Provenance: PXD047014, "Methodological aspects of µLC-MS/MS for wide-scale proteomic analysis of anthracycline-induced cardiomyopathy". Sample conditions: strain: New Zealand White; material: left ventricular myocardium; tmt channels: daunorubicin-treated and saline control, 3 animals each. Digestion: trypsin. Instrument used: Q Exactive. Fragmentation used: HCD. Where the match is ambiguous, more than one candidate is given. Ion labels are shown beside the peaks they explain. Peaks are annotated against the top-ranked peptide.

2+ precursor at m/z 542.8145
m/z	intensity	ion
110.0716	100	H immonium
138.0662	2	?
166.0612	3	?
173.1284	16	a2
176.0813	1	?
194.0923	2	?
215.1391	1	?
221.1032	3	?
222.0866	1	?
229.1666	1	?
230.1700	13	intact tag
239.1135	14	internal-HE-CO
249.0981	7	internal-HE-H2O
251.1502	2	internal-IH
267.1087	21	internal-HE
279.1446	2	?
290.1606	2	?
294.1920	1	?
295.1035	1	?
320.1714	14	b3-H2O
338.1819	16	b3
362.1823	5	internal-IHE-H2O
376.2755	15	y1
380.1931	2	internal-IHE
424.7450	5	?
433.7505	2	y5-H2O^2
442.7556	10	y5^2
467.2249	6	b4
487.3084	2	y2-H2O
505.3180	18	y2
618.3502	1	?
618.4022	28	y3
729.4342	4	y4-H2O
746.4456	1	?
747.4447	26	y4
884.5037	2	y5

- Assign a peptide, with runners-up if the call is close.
  - SIHELEK[TMT6plex] | confident

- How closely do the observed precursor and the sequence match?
  Error +1.6 ppm vs. calculated m/z 542.8136.